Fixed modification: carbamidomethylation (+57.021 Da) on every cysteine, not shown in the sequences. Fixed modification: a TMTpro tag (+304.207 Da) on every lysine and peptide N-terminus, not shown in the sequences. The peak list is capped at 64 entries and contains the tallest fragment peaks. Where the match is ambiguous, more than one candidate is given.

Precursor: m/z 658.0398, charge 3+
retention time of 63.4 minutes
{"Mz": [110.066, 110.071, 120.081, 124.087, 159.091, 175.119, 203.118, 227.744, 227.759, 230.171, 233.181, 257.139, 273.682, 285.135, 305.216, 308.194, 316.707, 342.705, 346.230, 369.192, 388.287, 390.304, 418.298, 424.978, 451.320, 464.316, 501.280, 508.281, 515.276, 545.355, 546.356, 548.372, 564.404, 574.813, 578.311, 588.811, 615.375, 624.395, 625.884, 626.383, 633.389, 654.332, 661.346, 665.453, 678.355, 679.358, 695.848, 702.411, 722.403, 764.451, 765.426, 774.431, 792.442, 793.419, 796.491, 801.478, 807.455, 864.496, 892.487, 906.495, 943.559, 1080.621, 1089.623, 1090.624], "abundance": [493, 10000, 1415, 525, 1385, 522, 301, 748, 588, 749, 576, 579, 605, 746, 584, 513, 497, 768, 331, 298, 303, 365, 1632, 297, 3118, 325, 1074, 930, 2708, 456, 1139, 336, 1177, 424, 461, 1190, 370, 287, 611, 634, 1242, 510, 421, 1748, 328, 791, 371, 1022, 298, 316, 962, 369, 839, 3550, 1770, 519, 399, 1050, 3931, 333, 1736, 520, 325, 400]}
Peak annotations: y1 +K at 451.32, y2 +L at 564.40, y3 +T at 665.45, y4 +M at 796.49, y5 +F at 943.56, y6 +H at 1080.62, b1 +I at 418.30, b2 +Q at 546.36, b3 +S at 633.39, b4 +C at 793.42, b5 +V at 892.49, b6^2 +H at 515.28, b7^2 +F at 588.81, b8^2 +M at 654.33, b3-H2O at 615.38, b9-H2O^2 at 695.85, a1 at 390.30, a4 at 765.43, a5 at 864.50, int. HF-CO at 257.14, int. HF at 285.14, imm H at 110.07, imm F at 120.08, whole tag at 305.22
Top candidate: IQSCVHFMTLK (99%)
PTMs: only the fixed ones; Elemental formula: C76[13C]14H148N18[15N]4O22S2; Monoisotopic mass: 1971.0931 Da; Precursor mass error: +2.3 ppm; Explained intensity: 66%; Taxon: Homo sapiens; Precursor neutral mass: 1971.098 Da

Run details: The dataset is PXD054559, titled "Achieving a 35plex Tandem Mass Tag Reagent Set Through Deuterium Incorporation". Source organism: Homo sapiens. Sample conditions: material: cells. Digestion was done with trypsin. These are HCD spectra.